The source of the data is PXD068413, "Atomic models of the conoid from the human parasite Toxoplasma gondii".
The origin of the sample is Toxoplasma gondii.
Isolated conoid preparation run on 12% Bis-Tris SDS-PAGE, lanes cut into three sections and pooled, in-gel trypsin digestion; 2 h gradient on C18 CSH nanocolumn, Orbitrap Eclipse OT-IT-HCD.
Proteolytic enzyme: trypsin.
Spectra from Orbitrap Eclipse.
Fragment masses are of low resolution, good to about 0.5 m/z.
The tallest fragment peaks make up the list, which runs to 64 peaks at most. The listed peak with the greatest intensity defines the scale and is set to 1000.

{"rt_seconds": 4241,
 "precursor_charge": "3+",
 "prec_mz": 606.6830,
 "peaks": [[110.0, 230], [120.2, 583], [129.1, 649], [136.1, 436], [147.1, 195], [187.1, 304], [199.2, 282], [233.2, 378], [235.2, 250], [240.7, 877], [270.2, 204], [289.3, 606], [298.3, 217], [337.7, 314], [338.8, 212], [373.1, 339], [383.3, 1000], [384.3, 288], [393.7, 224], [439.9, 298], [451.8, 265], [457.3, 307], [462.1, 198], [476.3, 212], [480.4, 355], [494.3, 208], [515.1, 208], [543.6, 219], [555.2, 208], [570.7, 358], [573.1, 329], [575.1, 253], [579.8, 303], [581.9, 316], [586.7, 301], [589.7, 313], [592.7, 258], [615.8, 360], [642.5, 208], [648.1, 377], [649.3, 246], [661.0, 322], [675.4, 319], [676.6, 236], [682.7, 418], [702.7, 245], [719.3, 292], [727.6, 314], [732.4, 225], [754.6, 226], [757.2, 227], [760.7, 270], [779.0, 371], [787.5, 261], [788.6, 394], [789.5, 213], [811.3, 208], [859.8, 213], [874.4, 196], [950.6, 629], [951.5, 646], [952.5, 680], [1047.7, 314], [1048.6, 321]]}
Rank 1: RLLPPPPPPPEYVFAK (0.99)
Chemical formula: C90H136N20O20 | Calculated monoisotopic mass: 1817.0240 Da | Mass error: +1.8 ppm | Matched intensity: 33% | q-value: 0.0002 | Source protein: Metallo-beta-lactamase domain-containing protein (TGME49_231150, A0A125YRU0) | Location: 233-248 | Protein's organism: Toxoplasma gondii | Measured neutral mass: 1817.027 Da
What each peak is: imm(F) = 120.2, a1+ or y1-H2O+ = 129.1, imm(Y) = 136.1, y1+ = 147.1, b4++ = 240.7, b2+ = 270.2, b5++ = 289.3, b3+ = 383.3, b3+ isotope = 384.3, b4+ = 480.4, y10++ = 573.1, b13++ = 727.6, b7-NH3+ = 754.6, y8+ = 950.6, y9+ = 1047.7